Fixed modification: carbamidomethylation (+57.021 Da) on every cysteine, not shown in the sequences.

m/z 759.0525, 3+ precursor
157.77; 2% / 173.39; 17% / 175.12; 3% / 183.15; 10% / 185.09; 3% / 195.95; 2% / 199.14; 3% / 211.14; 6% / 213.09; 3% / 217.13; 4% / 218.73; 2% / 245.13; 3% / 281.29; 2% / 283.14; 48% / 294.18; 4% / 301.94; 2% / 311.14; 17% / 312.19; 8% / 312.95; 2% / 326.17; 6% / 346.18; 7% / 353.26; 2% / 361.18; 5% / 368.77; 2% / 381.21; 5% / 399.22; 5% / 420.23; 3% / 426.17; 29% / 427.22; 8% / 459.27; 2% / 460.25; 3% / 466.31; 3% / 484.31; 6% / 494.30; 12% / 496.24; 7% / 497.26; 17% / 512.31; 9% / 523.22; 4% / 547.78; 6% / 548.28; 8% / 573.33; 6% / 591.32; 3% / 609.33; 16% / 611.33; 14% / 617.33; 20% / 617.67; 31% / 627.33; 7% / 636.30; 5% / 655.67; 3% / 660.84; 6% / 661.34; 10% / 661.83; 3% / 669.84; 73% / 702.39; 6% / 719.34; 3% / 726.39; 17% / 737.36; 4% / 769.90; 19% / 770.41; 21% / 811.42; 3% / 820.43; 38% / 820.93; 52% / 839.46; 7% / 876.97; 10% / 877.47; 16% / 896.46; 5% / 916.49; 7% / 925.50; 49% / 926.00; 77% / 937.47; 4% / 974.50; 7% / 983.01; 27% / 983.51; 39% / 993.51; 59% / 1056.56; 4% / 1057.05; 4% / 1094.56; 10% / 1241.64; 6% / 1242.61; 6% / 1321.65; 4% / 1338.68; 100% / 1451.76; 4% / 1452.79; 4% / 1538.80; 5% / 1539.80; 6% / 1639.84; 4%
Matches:
- YFDPLTSLPFTPGHEIVGER (very high, 99%)
PTMs: none; Precursor error: +1.6 ppm; Explained intensity: 87%; Cleavages seen: 18 of 19; Source protein: D-arabitol-phosphate dehydrogenase (FEAC_14390, A0A0D8FX06); Species: Ferrimicrobium acidiphilum; Residues whose order the peaks leave open: G18-E19
What each peak is: [(1338.68, "y12"), (926.00, "y17++ isotope"), (669.84, "y12++"), (993.51, "y9"), (820.93, "y15++ isotope"), (925.50, "y17++"), (283.14, "a2"), (983.51, "y18++ isotope"), (820.43, "y15++"), (617.67, "y17+++ isotope"), (426.17, "b3"), (983.01, "y18++"), (770.41, "y14++ isotope"), (617.33, "y17+++"), (769.90, "y14++"), (497.26, "y9++"), (311.14, "b2"), (726.39, "y13++"), (877.47, "y16++ isotope"), (661.34, "y12-NH3++"), (1094.56, "y10"), (876.97, "y16++"), (183.15, "internal PL-CO"), (512.31, "internal PLTSL"), (427.22, "internal DPLT"), (312.19, "internal PLT"), (346.18, "internal PFT"), (916.49, "y17-H2O++"), (974.50, "y18-NH3++"), (702.39, "y6"), (211.14, "internal PL"), (660.84, "y12-H2O++"), (1241.64, "y11"), (573.33, "y5"), (326.17, "internal DPL"), (1539.80, "y14 isotope"), (547.78, "y10++"), (636.30, "b5"), (1538.80, "y14"), (399.22, "internal PLTS"), (896.46, "y8"), (361.18, "y3"), (937.47, "b8"), (1639.84, "y15"), (217.13, "internal PF-CO"), (1321.65, "y12-NH3"), (294.18, "internal PLT-H2O"), (1451.76, "y13"), (737.36, "b6"), (1056.56, "y19++"), (523.22, "b4"), (811.42, "y15-H2O++"), (185.09, "internal DP-CO"), (719.34, "b6-H2O"), (655.67, "y18+++"), (245.13, "internal PF"), (213.09, "internal DP"), (460.25, "y4"), (420.23, "y7++"), (175.12, "y1")]

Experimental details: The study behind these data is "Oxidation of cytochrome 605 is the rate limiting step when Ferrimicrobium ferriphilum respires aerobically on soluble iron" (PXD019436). The origin of the sample is Ferrimicrobium acidiphilum DSM 19497. Sample details: run type: fraction series; strain: DSM 19497; material: cells; fraction: basic reverse phase fraction 02. For digestion, trypsin was used. Instrument: Orbitrap Fusion, HCD.